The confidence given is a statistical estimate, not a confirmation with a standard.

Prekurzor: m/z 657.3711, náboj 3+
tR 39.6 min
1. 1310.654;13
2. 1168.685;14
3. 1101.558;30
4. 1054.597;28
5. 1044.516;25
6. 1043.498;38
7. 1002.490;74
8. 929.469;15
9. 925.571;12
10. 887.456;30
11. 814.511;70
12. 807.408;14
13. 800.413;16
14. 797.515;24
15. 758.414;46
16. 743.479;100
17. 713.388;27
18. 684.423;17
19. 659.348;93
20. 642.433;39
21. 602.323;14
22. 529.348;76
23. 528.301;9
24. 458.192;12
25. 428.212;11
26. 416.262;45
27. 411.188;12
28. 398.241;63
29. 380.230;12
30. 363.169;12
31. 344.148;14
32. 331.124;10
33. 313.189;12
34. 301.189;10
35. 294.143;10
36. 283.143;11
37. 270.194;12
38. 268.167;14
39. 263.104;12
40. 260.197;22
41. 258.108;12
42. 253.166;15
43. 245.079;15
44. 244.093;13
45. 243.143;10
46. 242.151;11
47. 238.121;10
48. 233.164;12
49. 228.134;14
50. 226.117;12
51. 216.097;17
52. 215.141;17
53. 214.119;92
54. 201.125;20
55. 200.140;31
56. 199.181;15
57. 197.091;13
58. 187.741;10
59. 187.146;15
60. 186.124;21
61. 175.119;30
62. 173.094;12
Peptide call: NKLDEISENLATIIIQR, secure
Modifications: none | Elemental formula: C85H148N24O29 | Theoretical neutral mass: 1969.0844 Da | Error: +3.6 ppm | Backbone bonds with an ion: 11 of 16 | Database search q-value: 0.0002 | Observed mass: 1969.091 Da | Order not fixed by the main ion series: N1-K2, L3-I6, I15-Q16
Peaks accounted for: 743.479 = y6, 529.348 = y4, 814.511 = y7, 416.262 = y3, 642.433 = y5, 1043.498 = b9, 175.119 = y1, 713.388 = b6, 800.413 = b7, 929.469 = b8, 1310.654 = b12-H2O, 226.117 = b2-NH3, 428.212 = int ENLA, 331.124 = int SEN, 243.143 = b2

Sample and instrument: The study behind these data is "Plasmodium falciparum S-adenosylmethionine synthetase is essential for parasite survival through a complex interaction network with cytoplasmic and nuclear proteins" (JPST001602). Protein cleavage by trypsin. Precursors were fragmented using HCD.